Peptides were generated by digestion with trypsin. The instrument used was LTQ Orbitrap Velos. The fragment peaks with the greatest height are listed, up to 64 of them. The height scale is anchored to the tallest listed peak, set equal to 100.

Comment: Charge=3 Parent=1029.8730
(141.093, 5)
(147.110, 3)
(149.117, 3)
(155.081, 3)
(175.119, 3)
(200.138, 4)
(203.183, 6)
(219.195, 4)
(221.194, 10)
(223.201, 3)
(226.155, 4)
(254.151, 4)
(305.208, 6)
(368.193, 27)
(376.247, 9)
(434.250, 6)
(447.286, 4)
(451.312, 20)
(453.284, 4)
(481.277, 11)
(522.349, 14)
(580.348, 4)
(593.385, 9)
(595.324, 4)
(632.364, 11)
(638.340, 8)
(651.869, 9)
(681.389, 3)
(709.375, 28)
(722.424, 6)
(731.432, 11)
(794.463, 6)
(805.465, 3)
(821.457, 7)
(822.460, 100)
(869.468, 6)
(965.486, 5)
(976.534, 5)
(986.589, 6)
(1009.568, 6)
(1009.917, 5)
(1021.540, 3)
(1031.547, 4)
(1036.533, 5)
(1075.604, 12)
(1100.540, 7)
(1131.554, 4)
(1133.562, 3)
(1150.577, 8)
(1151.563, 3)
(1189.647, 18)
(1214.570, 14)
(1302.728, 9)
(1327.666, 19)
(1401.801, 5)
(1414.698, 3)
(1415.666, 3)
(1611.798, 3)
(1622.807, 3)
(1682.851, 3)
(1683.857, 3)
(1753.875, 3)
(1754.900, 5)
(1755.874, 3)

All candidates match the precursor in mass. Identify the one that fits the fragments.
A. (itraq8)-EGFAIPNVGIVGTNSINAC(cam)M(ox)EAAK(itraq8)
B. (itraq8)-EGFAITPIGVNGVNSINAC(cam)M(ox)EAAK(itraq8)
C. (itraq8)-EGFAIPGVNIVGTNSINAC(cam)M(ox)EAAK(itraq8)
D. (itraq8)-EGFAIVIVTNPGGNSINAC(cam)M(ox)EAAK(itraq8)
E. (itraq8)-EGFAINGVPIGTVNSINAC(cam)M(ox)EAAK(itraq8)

Which one? C, (itraq8)-EGFAIPGVNIVGTNSINAC(cam)M(ox)EAAK(itraq8). The b and y ion matches total 17 for A, 14 for B, 19 for C, 14 for D and 16 for E.

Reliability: firm, 99%
Peak identities: {"internal PG": 155.081, "cleaved tag": 305.208, "internal PGVN": 368.193, "b1": 434.250, "y1": 451.312, "internal PGVNI": 481.277, "y2": 522.349, "y3": 593.385, "b3": 638.340, "b4": 709.375, "y4": 722.424, "a5": 794.463, "y5-64": 805.465, "b5": 822.460, "y5": 869.468, "b7": 976.534, "y7-64": 1036.533, "b8": 1075.604, "y7": 1100.540, "y19^2+": 1133.562, "y8-64": 1150.577, "b9": 1189.647, "y8": 1214.570, "b10": 1302.728, "y9": 1327.666, "b11": 1401.801, "y10": 1414.698, "y12-18": 1611.798, "y13-64": 1622.807}